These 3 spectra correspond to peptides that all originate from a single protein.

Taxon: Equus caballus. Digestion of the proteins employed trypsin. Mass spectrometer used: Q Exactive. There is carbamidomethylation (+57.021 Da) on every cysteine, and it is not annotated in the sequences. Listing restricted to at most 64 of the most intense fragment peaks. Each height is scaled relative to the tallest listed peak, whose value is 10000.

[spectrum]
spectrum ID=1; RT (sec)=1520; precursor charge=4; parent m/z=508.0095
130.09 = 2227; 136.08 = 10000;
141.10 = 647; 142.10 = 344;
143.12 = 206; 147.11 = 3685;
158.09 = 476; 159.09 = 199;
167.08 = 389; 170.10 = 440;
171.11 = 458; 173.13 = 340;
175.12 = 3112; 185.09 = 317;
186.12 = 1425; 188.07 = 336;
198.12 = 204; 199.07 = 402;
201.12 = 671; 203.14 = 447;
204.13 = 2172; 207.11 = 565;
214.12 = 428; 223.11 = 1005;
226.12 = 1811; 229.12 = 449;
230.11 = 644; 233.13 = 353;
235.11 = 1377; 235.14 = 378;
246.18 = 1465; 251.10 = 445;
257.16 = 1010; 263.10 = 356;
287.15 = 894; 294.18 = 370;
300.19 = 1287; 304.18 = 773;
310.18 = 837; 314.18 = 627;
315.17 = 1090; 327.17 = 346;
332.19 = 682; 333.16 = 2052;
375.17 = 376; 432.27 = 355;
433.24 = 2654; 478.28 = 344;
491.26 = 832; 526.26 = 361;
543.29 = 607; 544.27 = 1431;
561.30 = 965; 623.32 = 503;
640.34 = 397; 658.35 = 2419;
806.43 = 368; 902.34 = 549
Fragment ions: {"y1": 147.11, "y2": 204.13, "y3": 332.19, "y4": 433.24, "y5": 561.30, "y6": 658.35, "b2": 304.18, "b3": 432.27, "b6": 806.43, "y1-NH3": 130.09, "y2-H2O": 186.12, "y3-H2O": 314.18, "y3-NH3": 315.17, "y5-H2O": 543.29, "y5-NH3": 544.27, "y6-H2O": 640.34, "b2-NH3": 287.15, "int(SP-H2O)": 167.08, "int(SP)": 185.09, "int(PQ-CO)": 198.12, "int(VE-CO)": 201.12, "int(NV)": 214.12, "int(SY-CO)": 223.11, "int(PQ)": 226.12, "int(VE)": 229.12, "int(QT)": 230.11, "int(SY)": 251.10, "int(PQT)": 327.17, "int(PYN)": 375.17, "imm(Y)": 136.08}
Putative peptide: FRKPYNVESYSPQTQGK (0.99)

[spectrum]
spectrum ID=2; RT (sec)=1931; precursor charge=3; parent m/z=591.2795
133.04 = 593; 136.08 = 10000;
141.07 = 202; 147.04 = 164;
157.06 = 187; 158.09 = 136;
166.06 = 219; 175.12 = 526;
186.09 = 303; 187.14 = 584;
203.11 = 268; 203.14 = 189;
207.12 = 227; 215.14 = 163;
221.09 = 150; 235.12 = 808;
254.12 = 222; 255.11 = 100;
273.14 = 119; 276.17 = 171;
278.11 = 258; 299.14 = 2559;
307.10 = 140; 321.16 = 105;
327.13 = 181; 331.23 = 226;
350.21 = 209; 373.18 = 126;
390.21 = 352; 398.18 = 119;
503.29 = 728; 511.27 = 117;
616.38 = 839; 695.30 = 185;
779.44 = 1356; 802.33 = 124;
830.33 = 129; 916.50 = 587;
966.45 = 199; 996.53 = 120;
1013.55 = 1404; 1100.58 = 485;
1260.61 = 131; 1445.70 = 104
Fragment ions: {"y1": 175.12, "y2": 276.17, "y3": 390.21, "y4": 503.29, "y5": 616.38, "y6": 779.44, "y7": 916.50, "y8": 1013.55, "y9": 1100.58, "y10": 1260.61, "y13": 1445.70, "b2": 327.13, "y1-NH3": 158.09, "y3-NH3": 373.18, "y8-NH3": 996.53, "a2": 299.14, "int(GGA)": 186.09, "int(PH-CO)": 207.12, "int(YG)": 221.09, "int(PH)": 235.12, "int(YGG)": 278.11, "int(PHY)": 398.18, "int(PHYI)": 511.27, "imm(C(cam))": 133.04, "imm(Y)": 136.08}
Putative peptide: YYGGACSPHYILNTR (0.99)

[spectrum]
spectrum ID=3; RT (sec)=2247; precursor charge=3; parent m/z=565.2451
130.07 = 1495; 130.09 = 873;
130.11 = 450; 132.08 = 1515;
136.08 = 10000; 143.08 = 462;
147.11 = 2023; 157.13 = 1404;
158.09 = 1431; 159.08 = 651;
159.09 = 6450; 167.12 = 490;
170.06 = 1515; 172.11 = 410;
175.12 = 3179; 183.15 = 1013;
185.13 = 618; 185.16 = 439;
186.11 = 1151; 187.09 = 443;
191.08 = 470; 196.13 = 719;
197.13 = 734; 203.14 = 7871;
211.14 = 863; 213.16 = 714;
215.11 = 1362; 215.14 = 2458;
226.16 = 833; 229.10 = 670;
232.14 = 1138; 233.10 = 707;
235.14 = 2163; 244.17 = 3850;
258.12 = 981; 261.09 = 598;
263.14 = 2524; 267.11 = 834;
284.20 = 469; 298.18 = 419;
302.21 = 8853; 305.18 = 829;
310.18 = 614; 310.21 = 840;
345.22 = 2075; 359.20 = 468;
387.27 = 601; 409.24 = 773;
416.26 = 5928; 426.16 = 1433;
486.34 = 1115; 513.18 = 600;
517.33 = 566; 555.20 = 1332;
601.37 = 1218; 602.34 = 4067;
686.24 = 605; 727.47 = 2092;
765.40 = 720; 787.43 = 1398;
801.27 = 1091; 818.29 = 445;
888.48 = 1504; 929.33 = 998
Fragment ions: {"y1": 175.12, "y2": 232.14, "y3": 345.22, "y4": 416.26, "y5": 602.34, "y6": 765.40, "b3": 426.16, "b4": 555.20, "b5": 686.24, "b6": 801.27, "b7": 929.33, "y1-NH3": 158.09, "y2-NH3": 215.11, "int(HEMD)": 513.18, "imm(Y)": 136.08, "imm(W)": 159.09}
Putative peptide: CQHEMDQYWAIGR (0.99)

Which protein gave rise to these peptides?
Complement component C8 beta chain (C8B, A0A3Q2LBD1).

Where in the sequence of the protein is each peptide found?
CQHEMDQYWAIGR (162-174), YYGGACSPHYILNTR (195-209), FRKPYNVESYSPQTQGK (210-226).

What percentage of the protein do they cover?
Covered residues: 45/590 (8%).